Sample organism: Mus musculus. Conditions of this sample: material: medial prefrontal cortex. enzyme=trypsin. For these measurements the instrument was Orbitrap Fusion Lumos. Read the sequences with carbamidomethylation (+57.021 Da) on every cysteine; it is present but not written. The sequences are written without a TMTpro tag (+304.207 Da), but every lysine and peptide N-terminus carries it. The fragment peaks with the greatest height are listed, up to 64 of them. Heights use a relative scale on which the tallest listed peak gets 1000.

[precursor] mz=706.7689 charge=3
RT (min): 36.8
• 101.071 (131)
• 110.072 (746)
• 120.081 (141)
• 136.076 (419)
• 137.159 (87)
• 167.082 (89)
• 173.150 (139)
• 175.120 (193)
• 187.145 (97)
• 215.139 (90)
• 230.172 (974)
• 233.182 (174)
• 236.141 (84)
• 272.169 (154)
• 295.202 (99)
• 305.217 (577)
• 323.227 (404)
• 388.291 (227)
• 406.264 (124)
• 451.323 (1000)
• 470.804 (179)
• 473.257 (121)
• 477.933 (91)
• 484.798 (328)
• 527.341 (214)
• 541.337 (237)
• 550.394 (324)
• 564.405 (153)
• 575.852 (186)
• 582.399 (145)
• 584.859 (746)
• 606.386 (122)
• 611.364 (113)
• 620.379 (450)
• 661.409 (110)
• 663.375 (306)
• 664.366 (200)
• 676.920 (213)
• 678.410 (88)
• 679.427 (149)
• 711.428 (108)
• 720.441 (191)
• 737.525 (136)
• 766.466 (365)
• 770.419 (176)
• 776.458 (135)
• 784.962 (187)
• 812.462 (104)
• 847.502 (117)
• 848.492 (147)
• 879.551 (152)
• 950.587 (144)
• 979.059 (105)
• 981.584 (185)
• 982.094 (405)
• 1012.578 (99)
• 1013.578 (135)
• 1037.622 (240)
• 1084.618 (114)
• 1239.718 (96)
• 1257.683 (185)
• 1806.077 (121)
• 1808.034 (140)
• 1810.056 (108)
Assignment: KACLSALSEVK [0.99]
Molecular formula: C75[13C]21H167N17[15N]6O26S | Calculated mass: 2117.2700 Da | Precursor mass error: +7.0 ppm | Matched intensity: 43% | Bond coverage: 9 of 10 | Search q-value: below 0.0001 | Protein match: Phosphatidylinositol 4-kinase alpha (Pi4ka, E9Q3L2) | Residues: 1762-1772 | Precursor neutral mass: 2117.285 Da | Order taken from the database: A2-C3
Matched peaks: 305.217 tag ion, 451.323 y_1+, 484.798 b_3++, 541.337 b_4++, 550.394 y_2+, 575.852 y_8++, 584.859 b_5++, 611.364 b_6-H2O++, 620.379 b_6++, 661.409 y_3-H2O+, 676.920 b_7++, 679.427 y_3+, 711.428 b_8-H2O++, 720.441 b_8++, 737.525 b_1+, 766.466 y_4+, 776.458 b_9-NH3++, 784.962 b_9++, 879.551 y_5+, 950.587 y_6+, 1037.622 y_7+, 1239.718 b_6+